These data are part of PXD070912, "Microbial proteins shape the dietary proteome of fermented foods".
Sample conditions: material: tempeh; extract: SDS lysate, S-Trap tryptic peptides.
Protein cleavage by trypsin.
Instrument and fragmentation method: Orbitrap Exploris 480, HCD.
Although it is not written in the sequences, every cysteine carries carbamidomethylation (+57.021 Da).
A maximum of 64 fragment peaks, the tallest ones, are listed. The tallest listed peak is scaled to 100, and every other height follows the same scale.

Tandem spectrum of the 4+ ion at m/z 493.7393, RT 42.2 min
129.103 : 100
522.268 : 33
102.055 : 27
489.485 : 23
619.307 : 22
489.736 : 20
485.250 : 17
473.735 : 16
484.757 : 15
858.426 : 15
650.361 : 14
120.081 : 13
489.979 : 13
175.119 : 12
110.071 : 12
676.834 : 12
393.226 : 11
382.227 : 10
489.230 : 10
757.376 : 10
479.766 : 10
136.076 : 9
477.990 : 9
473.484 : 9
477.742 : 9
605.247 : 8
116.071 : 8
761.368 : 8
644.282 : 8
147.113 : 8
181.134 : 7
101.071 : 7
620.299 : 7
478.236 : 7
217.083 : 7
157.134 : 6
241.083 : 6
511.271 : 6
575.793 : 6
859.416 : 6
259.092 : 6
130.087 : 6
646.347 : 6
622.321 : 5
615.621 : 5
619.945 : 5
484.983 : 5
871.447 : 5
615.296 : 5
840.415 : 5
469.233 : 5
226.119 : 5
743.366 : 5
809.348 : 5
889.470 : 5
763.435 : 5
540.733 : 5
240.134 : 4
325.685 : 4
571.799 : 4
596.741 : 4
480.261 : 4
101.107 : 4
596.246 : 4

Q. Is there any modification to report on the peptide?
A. The answer is yes: oxidation on M2.

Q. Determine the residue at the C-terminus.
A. R, that is, arginine.

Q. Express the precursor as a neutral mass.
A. 1970.928 Da, i.e. (m/z − 1.00728) × 4.

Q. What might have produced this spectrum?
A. KM(ox)KDTDSEEELKEAFR (99%)

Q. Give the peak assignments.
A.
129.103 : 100 ?
522.268 : 33 y4
102.055 : 27 Imm-E
489.485 : 23 precursor-17^4+
619.307 : 22 y10^2+
489.736 : 20 precursor-17^4+ isotope
485.250 : 17 ?
473.735 : 16 ?
484.757 : 15 ?
858.426 : 15 ?
650.361 : 14 y5
120.081 : 13 Imm-F
489.979 : 13 ?
175.119 : 12 y1
110.071 : 12 ?
676.834 : 12 ?
393.226 : 11 y3
382.227 : 10 y6^2+
489.230 : 10 precursor-18^4+
757.376 : 10 ?
479.766 : 10 ?
136.076 : 9 ?
477.990 : 9 precursor-64^4+ isotope
473.484 : 9 ?
477.742 : 9 precursor-64^4+
605.247 : 8 b10^2+
116.071 : 8 ?
761.368 : 8 ?
644.282 : 8 ?
147.113 : 8 ?
181.134 : 7 ?
101.071 : 7 ?
620.299 : 7 b5
478.236 : 7 precursor-64^4+ 2nd isotope
217.083 : 7 ?
157.134 : 6 ?
241.083 : 6 ?
511.271 : 6 y8^2+
575.793 : 6 y9^2+
859.416 : 6 ?
259.092 : 6 ?
130.087 : 6 ?
646.347 : 6 ?
622.321 : 5 ?
615.621 : 5 ?
619.945 : 5 ?
484.983 : 5 ?
871.447 : 5 ?
615.296 : 5 ?
840.415 : 5 ?
469.233 : 5 ?
226.119 : 5 ?
743.366 : 5 ?
809.348 : 5 ?
889.470 : 5 ?
763.435 : 5 y6
540.733 : 5 b9^2+
240.134 : 4 ?
325.685 : 4 y5^2+
571.799 : 4 ?
596.741 : 4 b10-17^2+
480.261 : 4 ?
101.107 : 4 a1
596.246 : 4 b10-18^2+

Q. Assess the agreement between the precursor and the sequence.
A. We calculate m/z 493.7387, so the error is +1.3 ppm.

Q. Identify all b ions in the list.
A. b5, b9 and b10.

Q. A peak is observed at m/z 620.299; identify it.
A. That peak, m/z 620.299, is b5: the first 5 residues (KMKDT), charge 1+.

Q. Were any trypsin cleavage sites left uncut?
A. No cut occurred after K1, K3 and K12, so the count is 3.